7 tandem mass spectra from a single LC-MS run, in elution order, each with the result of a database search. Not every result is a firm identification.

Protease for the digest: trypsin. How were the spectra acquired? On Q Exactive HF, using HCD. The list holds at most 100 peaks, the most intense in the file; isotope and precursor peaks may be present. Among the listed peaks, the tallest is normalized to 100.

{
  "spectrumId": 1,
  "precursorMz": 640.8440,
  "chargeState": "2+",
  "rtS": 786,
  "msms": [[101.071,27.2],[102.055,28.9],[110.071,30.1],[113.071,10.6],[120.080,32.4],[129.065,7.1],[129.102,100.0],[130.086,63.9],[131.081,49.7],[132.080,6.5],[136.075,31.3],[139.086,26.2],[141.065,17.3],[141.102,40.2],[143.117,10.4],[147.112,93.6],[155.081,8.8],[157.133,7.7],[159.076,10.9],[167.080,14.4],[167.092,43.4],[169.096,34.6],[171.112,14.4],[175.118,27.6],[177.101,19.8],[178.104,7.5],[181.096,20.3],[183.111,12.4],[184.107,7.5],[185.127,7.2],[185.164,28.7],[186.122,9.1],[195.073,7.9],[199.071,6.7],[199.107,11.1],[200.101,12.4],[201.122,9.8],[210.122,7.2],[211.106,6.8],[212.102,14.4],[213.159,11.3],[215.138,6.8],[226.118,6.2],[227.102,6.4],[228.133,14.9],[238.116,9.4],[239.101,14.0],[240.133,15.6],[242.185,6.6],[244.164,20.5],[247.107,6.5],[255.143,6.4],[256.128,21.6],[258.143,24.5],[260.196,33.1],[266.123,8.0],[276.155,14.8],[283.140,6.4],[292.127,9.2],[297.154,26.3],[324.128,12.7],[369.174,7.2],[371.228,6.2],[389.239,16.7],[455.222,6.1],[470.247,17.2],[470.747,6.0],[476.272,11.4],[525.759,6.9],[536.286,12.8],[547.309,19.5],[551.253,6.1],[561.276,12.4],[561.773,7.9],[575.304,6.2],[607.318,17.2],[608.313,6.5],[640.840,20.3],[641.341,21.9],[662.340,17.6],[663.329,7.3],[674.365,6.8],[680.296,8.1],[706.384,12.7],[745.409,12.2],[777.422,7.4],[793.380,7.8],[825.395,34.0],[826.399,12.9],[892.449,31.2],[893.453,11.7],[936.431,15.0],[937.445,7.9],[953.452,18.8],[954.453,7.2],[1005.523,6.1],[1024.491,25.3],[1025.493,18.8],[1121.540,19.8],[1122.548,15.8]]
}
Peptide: VIEH[Carbamidomethyl]AVADLEK
Match probability: 75%
Fragment matches:
| m/z | ion |
|---|---|
| 129.102 | y1-H2O+ |
| 147.112 | y1+ |
| 130.086 | y1-NH3+ |
| 892.449 | b8+ |
| 110.071 | immonium H |
| 102.055 | immonium E |
| 185.164 | a2+ |
| 258.143 | y2-H2O+ |
| 641.341 | precursor++ M+1 |
| 640.840 | precursor++ |
| 607.318 | b5+ |
| 470.247 | y8++ |
| 389.239 | y3+ |
| 276.155 | y2+ |
| 536.286 | b4+ |
| 706.384 | b6+ |
| 745.409 | y7+ |
| 893.453 | b8+ M+1 |
| 213.159 | b2+ |
| 777.422 | b7+ |
| 525.759 | y9-H2O++ |
| 674.365 | y6+ |
| 575.304 | y5+ |
| 371.228 | y3-H2O+ |
| 1005.523 | b9+ |
| 470.747 | y8++ M+1 |

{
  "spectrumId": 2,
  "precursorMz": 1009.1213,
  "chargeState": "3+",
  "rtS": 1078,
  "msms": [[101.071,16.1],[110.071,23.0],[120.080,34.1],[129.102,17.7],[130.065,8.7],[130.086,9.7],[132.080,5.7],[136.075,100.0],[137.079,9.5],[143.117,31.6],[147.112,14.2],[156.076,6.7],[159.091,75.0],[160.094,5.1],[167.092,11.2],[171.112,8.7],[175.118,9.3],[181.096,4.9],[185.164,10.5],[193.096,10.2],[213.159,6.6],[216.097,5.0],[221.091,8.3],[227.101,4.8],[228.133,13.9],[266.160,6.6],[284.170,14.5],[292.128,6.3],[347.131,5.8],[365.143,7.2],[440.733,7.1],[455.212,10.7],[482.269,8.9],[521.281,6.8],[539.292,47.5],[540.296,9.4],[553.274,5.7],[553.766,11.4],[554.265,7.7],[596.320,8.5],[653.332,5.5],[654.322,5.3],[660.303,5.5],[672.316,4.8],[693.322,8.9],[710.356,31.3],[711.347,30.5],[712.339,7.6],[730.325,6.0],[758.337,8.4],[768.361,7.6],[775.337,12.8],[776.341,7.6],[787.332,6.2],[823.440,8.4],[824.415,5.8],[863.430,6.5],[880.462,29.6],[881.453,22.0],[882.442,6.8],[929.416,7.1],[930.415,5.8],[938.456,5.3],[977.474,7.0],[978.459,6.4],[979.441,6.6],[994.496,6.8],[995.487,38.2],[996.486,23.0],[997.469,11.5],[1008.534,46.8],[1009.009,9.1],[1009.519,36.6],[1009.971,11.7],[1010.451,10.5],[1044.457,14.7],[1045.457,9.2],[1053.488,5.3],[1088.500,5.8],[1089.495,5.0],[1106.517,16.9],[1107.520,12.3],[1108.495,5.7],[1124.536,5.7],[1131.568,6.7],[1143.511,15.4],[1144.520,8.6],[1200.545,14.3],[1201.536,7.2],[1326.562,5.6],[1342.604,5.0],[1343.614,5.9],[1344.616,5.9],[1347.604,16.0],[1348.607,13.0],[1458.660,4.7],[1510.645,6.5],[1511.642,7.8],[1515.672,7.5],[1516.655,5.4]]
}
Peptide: [Carbamidomethyl]-LGWSQYHDTGFYGNGYQNGIGNGPTHK
Match probability: 30%
Fragment matches:
| m/z | ion |
|---|---|
| 136.075 | immonium Y |
| 159.091 | immonium W |
| 539.292 | y5+ |
| 120.080 | immonium F |
| 143.117 | a1+ |
| 710.356 | y7+ |
| 880.462 | y9+ |
| 110.071 | immonium H |
| 129.102 | y1-H2O+ |
| 101.071 | immonium Q |
| 1044.457 | b8+ |
| 284.170 | y2+ |
| 147.112 | y1+ |
| 228.133 | b2+ |
| 775.337 | b6-NH3+ |
| 193.096 | int. YG-CO |
| 130.086 | y1-NH3+ |
| 137.079 | immonium Y M+1 |
| 540.296 | y5+ M+1 |
| 1045.457 | b8+ M+1 |
| 693.322 | y7-NH3+ |
| 482.269 | y4+ |
| 171.112 | b1+ |
| 823.440 | y8+ |
| 221.091 | int. YG |
| 776.341 | b6-NH3+ M+1 |
| 440.733 | y9++ |
| 929.416 | b7+ |
| 977.474 | y10-NH3+ |
| 521.281 | y5-H2O+ |
| 994.496 | y10+ |
| 266.160 | y2-H2O+ |
| 863.430 | y9-NH3+ |
| 292.128 | int. QY |
| 930.415 | b7+ M+1 |
| 553.274 | y11-NH3++ |
| 1108.495 | y21-H2O++ |
| 653.332 | y6+ |
| 160.094 | immonium W M+1 |
| 216.097 | int. SQ |

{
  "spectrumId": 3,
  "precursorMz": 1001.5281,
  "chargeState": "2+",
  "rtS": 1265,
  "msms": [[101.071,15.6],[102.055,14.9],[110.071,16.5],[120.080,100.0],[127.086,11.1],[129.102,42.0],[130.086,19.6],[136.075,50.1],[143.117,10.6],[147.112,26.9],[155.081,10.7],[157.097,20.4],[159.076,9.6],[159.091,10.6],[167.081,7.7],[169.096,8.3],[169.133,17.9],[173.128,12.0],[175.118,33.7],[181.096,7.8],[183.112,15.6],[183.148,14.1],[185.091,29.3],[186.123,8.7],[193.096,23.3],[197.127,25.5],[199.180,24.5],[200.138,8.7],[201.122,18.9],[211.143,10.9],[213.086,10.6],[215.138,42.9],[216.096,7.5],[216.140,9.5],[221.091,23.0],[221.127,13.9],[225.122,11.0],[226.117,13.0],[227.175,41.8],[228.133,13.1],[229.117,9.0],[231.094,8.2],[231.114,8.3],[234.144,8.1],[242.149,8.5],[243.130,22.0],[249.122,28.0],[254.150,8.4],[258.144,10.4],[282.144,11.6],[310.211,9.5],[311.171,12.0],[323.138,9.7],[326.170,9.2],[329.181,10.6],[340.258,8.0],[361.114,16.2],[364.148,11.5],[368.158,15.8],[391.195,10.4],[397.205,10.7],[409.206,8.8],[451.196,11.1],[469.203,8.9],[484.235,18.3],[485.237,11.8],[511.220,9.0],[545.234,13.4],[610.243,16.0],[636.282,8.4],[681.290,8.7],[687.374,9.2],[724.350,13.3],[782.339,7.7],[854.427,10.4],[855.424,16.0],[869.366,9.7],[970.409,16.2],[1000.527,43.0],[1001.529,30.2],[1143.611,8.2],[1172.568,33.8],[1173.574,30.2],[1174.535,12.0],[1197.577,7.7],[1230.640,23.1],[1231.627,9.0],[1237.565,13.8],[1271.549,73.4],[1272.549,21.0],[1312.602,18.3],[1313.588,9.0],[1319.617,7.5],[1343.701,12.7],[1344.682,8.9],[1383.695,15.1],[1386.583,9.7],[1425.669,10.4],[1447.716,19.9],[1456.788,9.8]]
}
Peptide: C[Carbamidomethyl]AELALLSSALNAPDATKR as its M+1 isotope
Match probability: 75%
Fragment matches:
| m/z | ion |
|---|---|
| 175.118 | y1+ |
| 1230.640 | y12+ |
| 361.114 | b3+ |
| 855.424 | y8-NH3+ |
| 102.055 | immonium E |
| 545.234 | b5+ |
| 1343.701 | y13+ |
| 854.427 | y8-H2O+ |
| 1456.788 | y14+ |
| 687.374 | y6+ |
| 1143.611 | y11+ |

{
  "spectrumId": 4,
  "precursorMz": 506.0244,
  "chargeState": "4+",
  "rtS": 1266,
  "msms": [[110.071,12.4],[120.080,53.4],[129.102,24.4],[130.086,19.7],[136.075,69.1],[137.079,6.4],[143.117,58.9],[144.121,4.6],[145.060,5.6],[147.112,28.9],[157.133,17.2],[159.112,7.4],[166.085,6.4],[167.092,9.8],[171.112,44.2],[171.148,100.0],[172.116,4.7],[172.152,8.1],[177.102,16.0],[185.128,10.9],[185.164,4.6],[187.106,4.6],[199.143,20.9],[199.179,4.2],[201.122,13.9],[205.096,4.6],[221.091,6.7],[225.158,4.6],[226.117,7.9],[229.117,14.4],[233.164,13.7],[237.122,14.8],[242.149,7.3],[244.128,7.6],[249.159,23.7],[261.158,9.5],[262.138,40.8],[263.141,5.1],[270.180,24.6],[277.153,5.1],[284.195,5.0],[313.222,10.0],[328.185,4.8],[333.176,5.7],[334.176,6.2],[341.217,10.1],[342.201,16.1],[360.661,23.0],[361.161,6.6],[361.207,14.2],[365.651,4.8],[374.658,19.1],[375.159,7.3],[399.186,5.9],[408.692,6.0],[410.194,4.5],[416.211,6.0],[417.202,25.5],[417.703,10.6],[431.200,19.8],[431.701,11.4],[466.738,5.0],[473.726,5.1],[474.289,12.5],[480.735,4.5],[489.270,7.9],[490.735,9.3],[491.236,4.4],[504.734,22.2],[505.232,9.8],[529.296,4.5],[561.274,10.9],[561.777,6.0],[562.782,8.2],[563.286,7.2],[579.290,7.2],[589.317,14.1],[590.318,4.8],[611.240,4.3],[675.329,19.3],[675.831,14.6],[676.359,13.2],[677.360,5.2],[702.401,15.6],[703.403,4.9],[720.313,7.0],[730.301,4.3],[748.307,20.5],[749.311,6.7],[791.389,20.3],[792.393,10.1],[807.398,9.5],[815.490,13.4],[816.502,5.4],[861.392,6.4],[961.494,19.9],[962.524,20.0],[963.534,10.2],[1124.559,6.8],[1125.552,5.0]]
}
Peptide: VVSGGTHNH[Carbamidomethyl]LFLLDLVDK
Match probability: 50%
Lower-ranked matches: VVSGGTH[Carbamidomethyl]NHLFLLDLVDK, probability 20%
Fragment matches (best match):
| m/z | ion |
|---|---|
| 171.148 | a2+ |
| 120.080 | immonium F |
| 262.138 | y2+ |
| 147.112 | y1+ |
| 129.102 | y1-H2O+ |
| 199.143 | b2+ |
| 961.494 | y17++ |
| 130.086 | y1-NH3+ |
| 342.201 | int. LLD |
| 702.401 | y6+ |
| 361.207 | y3+ |
| 589.317 | y5+ |
| 815.490 | y7+ |
| 474.289 | y4+ |
| 110.071 | immonium H |
| 172.152 | a2+ M+1 |
| 489.270 | int. FLLD |
| 244.128 | y2-H2O+ |
| 473.726 | b9++ |
| 263.141 | y2+ M+1 |
| 703.403 | y6+ M+1 |
| 590.318 | y5+ M+1 |
| 328.185 | int. DLV |

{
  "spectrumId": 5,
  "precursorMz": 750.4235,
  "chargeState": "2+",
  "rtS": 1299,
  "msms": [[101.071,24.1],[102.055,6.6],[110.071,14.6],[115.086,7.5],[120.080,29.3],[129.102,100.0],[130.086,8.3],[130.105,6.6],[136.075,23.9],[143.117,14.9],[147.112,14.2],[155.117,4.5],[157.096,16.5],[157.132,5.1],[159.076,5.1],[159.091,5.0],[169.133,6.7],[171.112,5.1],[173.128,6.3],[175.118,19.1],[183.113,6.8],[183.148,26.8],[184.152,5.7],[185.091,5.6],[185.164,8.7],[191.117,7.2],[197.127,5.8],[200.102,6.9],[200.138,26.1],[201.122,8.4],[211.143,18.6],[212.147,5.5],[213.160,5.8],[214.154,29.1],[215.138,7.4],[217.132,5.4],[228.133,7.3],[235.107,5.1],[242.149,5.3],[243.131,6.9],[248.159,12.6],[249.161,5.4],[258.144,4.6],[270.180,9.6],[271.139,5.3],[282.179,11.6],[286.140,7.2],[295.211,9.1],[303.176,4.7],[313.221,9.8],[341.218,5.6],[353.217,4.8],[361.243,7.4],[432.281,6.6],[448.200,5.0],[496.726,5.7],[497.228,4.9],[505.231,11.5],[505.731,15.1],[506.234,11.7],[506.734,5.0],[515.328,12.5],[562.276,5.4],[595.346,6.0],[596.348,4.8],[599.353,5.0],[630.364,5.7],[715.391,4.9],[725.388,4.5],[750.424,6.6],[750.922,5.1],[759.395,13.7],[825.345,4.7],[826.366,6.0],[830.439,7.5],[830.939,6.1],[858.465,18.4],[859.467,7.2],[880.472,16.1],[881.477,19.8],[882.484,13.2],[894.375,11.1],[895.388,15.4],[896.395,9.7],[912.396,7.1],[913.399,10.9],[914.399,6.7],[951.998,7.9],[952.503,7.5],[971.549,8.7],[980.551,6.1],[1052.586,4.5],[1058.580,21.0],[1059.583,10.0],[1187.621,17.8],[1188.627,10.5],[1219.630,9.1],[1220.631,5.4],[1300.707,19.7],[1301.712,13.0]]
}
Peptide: no confident match

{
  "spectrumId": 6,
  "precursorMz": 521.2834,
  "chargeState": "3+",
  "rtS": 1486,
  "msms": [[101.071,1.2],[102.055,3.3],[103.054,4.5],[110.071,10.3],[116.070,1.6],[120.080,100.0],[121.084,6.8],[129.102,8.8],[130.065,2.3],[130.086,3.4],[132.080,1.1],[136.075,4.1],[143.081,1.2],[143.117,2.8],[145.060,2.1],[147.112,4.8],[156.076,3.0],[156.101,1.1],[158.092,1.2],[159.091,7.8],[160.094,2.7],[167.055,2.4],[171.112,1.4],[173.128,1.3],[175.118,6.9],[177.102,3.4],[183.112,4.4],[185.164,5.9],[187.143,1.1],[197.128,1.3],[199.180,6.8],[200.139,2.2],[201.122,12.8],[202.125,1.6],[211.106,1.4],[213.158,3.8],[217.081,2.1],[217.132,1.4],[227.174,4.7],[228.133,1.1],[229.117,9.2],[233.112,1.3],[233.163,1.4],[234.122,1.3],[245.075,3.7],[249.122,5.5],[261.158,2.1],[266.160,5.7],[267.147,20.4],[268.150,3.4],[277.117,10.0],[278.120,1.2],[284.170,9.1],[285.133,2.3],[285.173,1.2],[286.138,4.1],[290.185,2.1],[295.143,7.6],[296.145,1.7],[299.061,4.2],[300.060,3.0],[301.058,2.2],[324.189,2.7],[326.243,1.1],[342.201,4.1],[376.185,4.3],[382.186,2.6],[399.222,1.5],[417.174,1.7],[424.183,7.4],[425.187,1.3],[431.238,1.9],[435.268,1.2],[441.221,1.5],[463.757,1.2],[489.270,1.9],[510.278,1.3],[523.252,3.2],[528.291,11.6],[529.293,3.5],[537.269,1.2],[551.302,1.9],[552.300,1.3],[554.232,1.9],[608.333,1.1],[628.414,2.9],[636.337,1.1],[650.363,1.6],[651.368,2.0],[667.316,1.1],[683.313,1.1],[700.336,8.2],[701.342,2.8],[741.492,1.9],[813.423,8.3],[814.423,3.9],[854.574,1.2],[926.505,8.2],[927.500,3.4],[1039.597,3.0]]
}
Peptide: FFEVILID[Carbamidomethyl]PFHK
Match probability: 90%
PTMs: carbamidomethylation on D8; Error: -3.6 ppm; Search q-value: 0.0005
Fragment matches:
| m/z | ion |
|---|---|
| 120.080 | immonium F |
| 267.147 | a2+ |
| 201.122 | int. EV-CO |
| 528.291 | y4+ |
| 110.071 | immonium H |
| 277.117 | int. FE |
| 229.117 | int. EV |
| 284.170 | y2+ |
| 129.102 | y1-H2O+ |
| 813.423 | y6+ |
| 926.505 | y7+ |
| 700.336 | y5+ |
| 295.143 | b2+ |
| 424.183 | b3+ |
| 121.084 | immonium F M+1 |
| 199.180 | int. IL-CO |
| 185.164 | int. VI-CO |
| 266.160 | y2-H2O+ |
| 249.122 | int. FE-CO |
| 147.112 | y1+ |
| 227.174 | int. IL |
| 376.185 | int. FEV |
| 286.138 | int. ID[Carbamidomethyl] |
| 342.201 | int. EVI |
| 814.423 | y6+ M+1 |
| 213.158 | int. VI |
| 529.293 | y4+ M+1 |
| 268.150 | a2+ M+1 |
| 130.086 | y1-NH3+ |
| 102.055 | immonium E |
| 523.252 | b4+ |
| 1039.597 | y8+ |
| 701.342 | y5+ M+1 |
| 324.189 | int. EVI-H2O |
| 382.186 | int. PFH |
| 285.133 | int. FH |
| 554.232 | int. D[Carbamidomethyl]PFH |
| 489.270 | int. FEVI |
| 431.238 | y3+ |
| 296.145 | b2+ M+1 |
| 417.174 | int. D[Carbamidomethyl]PF |
| 202.125 | int. EV-CO M+1 |
| 399.222 | int. LID[Carbamidomethyl] |
| 211.106 | int. EV-H2O |
| 510.278 | y4-H2O+ |
| 425.187 | b3+ M+1 |
| 285.173 | y2+ M+1 |
| 278.120 | int. FE M+1 |
| 463.757 | y7++ |
| 636.337 | b5+ |
| 326.243 | int. VIL |
| 683.313 | y5-NH3+ |

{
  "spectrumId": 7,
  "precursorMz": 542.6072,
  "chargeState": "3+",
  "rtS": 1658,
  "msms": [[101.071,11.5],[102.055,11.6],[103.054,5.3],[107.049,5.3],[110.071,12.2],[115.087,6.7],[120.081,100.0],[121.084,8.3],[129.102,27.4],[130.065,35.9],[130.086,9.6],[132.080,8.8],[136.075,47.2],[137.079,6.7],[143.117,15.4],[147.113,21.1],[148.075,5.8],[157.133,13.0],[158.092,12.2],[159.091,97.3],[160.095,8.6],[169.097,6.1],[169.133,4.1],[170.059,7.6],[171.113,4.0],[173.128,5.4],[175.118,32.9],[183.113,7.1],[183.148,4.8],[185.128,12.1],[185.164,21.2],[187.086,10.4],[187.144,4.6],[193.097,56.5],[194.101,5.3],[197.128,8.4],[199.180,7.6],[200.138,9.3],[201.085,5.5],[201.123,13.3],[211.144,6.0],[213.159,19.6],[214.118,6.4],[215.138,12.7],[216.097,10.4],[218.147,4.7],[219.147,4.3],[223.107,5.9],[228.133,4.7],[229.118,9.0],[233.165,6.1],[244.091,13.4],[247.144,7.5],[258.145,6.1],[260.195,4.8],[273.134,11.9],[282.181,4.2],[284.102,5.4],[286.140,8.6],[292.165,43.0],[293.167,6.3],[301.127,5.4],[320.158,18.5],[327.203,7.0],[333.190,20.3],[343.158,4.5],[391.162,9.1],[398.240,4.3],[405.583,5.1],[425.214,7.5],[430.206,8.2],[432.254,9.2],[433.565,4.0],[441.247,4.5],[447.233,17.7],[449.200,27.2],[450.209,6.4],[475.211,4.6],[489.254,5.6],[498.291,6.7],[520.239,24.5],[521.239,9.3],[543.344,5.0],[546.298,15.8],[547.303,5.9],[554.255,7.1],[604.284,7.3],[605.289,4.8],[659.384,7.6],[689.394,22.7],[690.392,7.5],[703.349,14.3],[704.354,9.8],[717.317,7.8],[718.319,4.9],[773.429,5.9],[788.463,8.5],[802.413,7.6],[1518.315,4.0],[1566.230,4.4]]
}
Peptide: [Carbamidomethyl]-YVEAFWNLVNWK
Match probability: 75%
Fragment matches:
| m/z | ion |
|---|---|
| 120.081 | immonium F |
| 159.091 | immonium W |
| 193.097 | a1+ |
| 136.075 | immonium Y |
| 292.165 | a2+ |
| 129.102 | y1-H2O+ |
| 449.200 | b3+ |
| 520.239 | b4+ |
| 185.164 | int. LV-CO |
| 147.113 | y1+ |
| 333.190 | y2+ |
| 213.159 | int. LV |
| 320.158 | b2+ |
| 447.233 | y3+ |
| 546.298 | y4+ |
| 201.123 | int. VE-CO |
| 273.134 | int. WN-CO |
| 102.055 | immonium E |
| 130.086 | y1-NH3+ |
| 200.138 | int. NL-CO |
| 521.239 | b4+ M+1 |
| 229.118 | int. VE |
| 160.095 | immonium W M+1 |
| 121.084 | immonium F M+1 |
| 430.206 | y3-NH3+ |
| 659.384 | y5+ |
| 327.203 | int. NLV |
| 137.079 | immonium Y M+1 |
| 214.118 | int. VN |
| 293.167 | a2+ M+1 |
| 547.303 | y4+ M+1 |
| 773.429 | y6+ |
| 201.085 | int. EA |
| 301.127 | int. WN |
| 194.101 | a1+ M+1 |
| 228.133 | int. NL |